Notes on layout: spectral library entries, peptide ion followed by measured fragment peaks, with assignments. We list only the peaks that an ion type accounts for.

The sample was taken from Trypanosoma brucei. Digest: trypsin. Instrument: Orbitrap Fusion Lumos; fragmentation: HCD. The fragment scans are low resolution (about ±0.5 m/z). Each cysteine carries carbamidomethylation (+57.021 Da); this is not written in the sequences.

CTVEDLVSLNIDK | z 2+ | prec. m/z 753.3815
129.1	39	y1-H2O
147.2	44	y1
234.1	52	a2
244.1	87	b2-H2O
262.1	100	b2 or y2
343.2	71	b3-H2O
361.2	33	b3
375.2	37	y3
489.3	48	y4
605.3	31	b5
689.4	97	y6
690.4	28	y6 isotope
788.5	45	y7
901.6	31	y8
1016.6	41	y9
1145.7	45	y10
1244.8	44	y11
Probability: 99%

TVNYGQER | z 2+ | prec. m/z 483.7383
136.2	3	Imm-Y
157.2	3	y1-H2O
173.2	100	a2
175.2	12	y1
201.2	15	b2
304.2	3	y2
315.2	5	b3
415.2	2	y3-NH3
432.3	3	y3
472.3	3	y4-NH3
489.3	21	y4
490.3	5	y4 isotope
652.4	19	y5
653.4	6	y5 isotope
749.4	15	y6-NH3
750.4	6	y6-NH3 isotope
766.5	65	y6
767.4	27	y6 isotope
865.5	2	y7
Probability: 99%

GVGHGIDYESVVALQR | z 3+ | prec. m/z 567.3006
175.1	42	y1
286.2	22	y2-NH3
399.2	46	y3-NH3
416.3	43	y3
470.3	19	y4-NH3
487.4	87	y4
488.3	24	y4 isotope
521.3	21	b6
586.4	100	y5
587.4	49	y5 isotope
636.4	23	b7
685.5	31	y6
772.5	40	y7
773.5	16	y7 isotope
799.4	16	b8
1015.5	16	b10
Probability: 99%

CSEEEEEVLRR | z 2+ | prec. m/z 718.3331
133.1	30	a1
157.1	23	y1-H2O
175.2	100	y1
220.1	30	a2
230.1	16	b2-H2O
248.1	31	b2
336.9	21	y5^2+
359.1	30	b3-H2O
377.2	26	b3
401.4	33	y6^2+
427.4	23	y3-NH3
466.0	38	y7^2+
506.2	20	b4
526.4	22	y4-NH3
530.4	33	y8^2+
543.4	21	y4
595.1	18	y9^2+
638.5	20	y10^2+
655.4	25	y5-NH3
709.4	41	precursor-H2O^2+
784.5	26	y6-NH3
913.6	28	y7-NH3
914.6	14	y7-NH3 isotope
1042.6	25	y8-NH3
1171.6	22	y9-NH3
1261.6	30	b10
1262.6	20	b10 isotope
Probability: 99%